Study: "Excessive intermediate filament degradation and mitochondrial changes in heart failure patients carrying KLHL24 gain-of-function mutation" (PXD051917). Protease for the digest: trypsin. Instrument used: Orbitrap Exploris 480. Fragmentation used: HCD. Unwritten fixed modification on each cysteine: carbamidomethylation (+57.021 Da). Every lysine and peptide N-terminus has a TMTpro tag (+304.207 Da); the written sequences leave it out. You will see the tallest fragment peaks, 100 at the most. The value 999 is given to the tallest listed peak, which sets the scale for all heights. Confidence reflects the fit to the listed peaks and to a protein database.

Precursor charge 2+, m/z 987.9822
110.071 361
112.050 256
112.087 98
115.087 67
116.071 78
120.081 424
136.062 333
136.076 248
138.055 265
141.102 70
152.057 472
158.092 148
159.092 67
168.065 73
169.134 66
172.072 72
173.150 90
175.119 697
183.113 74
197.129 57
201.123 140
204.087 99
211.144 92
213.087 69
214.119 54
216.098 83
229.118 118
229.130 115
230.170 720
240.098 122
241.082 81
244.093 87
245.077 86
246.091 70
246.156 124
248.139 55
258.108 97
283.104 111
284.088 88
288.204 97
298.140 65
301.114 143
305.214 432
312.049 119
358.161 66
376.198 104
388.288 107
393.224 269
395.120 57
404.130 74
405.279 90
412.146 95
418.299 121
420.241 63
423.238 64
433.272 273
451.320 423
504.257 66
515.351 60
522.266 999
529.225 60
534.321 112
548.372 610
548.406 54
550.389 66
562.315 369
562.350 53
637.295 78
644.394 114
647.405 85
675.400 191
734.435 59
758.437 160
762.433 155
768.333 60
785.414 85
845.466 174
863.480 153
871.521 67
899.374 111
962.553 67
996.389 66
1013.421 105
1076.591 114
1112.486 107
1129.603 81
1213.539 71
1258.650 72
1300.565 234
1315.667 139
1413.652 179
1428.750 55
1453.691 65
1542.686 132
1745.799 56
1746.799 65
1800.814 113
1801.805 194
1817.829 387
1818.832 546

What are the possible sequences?
1. QELSTVNMMDEFAR 99%

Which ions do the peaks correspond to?
522.266: y_4
175.119: y_1
305.214: cleaved tag
120.081: F immonium
562.315: b_2
433.272: b_1
393.224: y_3
1300.565: y_11
675.400: b_3
1413.652: y_12
845.466: b_5-H2O
762.433: b_4
863.480: b_5
158.092: y_1-NH3
1542.686: y_13
246.156: y_2
229.130: y_2-NH3
1076.591: b_7
534.321: a_2
899.374: y_7
1112.486: y_9
1013.421: y_8
376.198: y_3-NH3
112.087: R-NH3 immonium
405.279: a_1
647.405: a_3
637.295: y_5
1213.539: y_10
962.553: b_6
504.257: y_4-H2O
996.389: y_8-NH3
1453.691: b_10
768.333: y_6
734.435: a_4

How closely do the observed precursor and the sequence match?
We calculate m/z 987.9828, so the error is -0.7 ppm.

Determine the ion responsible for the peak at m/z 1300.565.
The ion y_11 accounts for m/z 1300.565: the last 11 residues (STVNMMDEFAR), charge 1+.

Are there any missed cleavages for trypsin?
Count: 0.

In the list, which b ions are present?
b1, b2, b3, b4, b5, b6, b7 and b10.